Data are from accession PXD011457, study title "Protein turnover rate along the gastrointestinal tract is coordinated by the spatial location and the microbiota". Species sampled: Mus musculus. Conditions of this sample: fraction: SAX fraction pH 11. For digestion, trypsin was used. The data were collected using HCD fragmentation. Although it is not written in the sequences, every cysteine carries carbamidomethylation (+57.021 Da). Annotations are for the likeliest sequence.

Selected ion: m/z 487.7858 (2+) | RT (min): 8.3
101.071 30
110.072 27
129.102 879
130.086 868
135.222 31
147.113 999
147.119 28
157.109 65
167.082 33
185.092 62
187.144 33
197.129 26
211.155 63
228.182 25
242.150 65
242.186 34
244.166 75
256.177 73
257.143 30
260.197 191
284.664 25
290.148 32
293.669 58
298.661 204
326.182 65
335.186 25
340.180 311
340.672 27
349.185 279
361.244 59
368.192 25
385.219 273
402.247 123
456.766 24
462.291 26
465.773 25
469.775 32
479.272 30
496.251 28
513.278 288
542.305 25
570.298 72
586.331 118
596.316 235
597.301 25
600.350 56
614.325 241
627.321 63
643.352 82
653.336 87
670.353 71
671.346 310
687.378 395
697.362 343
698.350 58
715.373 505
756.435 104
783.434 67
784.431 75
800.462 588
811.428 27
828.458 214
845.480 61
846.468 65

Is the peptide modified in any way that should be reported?
No modifications to list.

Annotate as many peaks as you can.
y1 147.113, y2 260.197, y3 361.244, y4 462.291, b2 256.177, b3 385.219, b4 513.278, b4++ 257.143, b5 614.325, b6 715.373, b7 828.458, y1-H2O 129.102, y1-NH3 130.086, y2-H2O 242.186, b3-NH3 368.192, b4-NH3 496.251, b5-H2O 596.316, b5-NH3 597.301, b5-H2O++ 298.661, b6-H2O 697.362, b6-NH3 698.350, b6-H2O++ 349.185, b7-NH3 811.428, a2 228.182, a5 586.331, a6 687.378, a7 800.462, precursor-NH3++ 479.272, imm(Q) 101.071

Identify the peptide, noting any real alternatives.
#1 RVEQTTLK [99%]

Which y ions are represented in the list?
y1, y2, y3 and y4.